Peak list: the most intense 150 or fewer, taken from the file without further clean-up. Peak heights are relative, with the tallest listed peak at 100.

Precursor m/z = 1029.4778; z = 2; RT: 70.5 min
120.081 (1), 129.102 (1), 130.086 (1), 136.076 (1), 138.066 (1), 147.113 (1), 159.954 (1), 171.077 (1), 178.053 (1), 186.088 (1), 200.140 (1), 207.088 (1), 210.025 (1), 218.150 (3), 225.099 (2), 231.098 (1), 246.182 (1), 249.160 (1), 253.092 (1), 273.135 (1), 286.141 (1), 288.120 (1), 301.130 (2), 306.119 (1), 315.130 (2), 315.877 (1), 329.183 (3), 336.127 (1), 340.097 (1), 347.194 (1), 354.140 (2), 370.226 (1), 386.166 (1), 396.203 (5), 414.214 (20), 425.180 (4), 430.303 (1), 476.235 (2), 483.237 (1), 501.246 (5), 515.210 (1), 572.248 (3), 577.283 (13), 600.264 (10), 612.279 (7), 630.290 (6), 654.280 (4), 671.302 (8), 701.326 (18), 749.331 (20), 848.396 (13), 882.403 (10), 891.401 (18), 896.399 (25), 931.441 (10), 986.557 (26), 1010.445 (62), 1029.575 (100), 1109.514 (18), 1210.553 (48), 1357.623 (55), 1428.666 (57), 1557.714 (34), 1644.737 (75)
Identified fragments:
147.113,y1
218.150,y2
347.194,y3
476.235,y4
577.283,y5
749.331,y7
896.399,y8
1010.445,y9
1109.514,y10
1210.553,y11
1357.623,y12
1428.666,y13
1557.714,y14
1644.737,y15
891.401,y16²⁺
414.214,b3
501.246,b4
630.290,b5
701.326,b6
848.396,b7
129.102,y1-H2O
130.086,y1-NH3
200.140,y2-H2O
329.183,y3-H2O
882.403,y16-H2O²⁺
396.203,b3-H2O
483.237,b4-H2O
612.279,b5-H2O
931.441,b8-H2O
249.160,a2
207.088,internal-HS-H2O
225.099,internal-HS
231.098,internal-TE
273.135,internal-YH-CO
288.120,internal-SEA
301.130,internal-YH
354.140,internal-HSE
425.180,internal-HSEA
120.081,immonium F
136.076,immonium Y
Putative IDs: {"LYHSEAFTVNFGDTEEAK": "almost certain, 99%"}
Mods: none
Elemental formula: C92H132N22O32
Monoisotopic mass: 2056.9378 Da
Error: +1.6 ppm
Backbone bonds with an ion: 15 of 17
Organism: Homo sapiens
Residues the ladder does not order: L1-Y2, G12-D13

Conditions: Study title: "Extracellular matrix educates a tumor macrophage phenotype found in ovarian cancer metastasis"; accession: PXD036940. Source organism: Homo sapiens. Experimental condition: clinical group: ovarian cancer metastasis; extract: ECM enrichment, urea solubilization, trypsin digest. enzyme=trypsin. The instrument was Q Exactive.